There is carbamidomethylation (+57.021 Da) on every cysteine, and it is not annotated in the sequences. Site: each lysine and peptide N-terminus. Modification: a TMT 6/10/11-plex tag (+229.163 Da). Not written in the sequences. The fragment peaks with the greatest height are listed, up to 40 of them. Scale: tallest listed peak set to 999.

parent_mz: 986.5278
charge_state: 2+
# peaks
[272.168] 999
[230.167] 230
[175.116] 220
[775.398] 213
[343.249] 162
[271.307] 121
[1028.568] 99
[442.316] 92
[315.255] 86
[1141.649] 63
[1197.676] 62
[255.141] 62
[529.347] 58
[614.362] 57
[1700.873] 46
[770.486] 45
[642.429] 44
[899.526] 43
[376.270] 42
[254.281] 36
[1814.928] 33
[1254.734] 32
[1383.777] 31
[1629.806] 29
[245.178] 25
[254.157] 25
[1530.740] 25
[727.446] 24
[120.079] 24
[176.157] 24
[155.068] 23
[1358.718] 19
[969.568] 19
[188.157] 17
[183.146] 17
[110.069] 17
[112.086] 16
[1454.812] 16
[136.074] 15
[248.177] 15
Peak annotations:
  175.12 y(1) +R
  272.17 y(2) +P
  1629.81 y(14)
  343.25 b(1) +I
  442.32 b(2) +V
  529.35 b(3) +S
  642.43 b(4) +L
  770.49 b(5) +Q
  899.53 b(6) +E
  1028.57 b(7) +E
  1141.65 b(8) +I
  1254.73 b(9) +L
  1383.78 b(10) +E
  1454.81 b(11) +A
  1700.87 b(13) +MD
  254.16 y(2)-H2O
  255.14 y(2)-NH3
  315.26 a(1)
  112.09 imm(R-NH3)
  230.17 whole tag
What it could be:
1. IVSLQEEILEAMDPR 90%
PTMs: only the fixed ones | Molecular formula: C83[13C]4H147N20[15N]O28S | Precursor error: -7.1 ppm | Share of listed intensity explained: 74% | Protein's organism: Nematostella vectensis

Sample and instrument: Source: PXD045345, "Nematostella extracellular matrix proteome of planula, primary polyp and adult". Species of origin: Nematostella vectensis. Sample conditions: material: decellularized mesoglea (extracellular matrix). enzyme=trypsin. These spectra were measured on Q Exactive.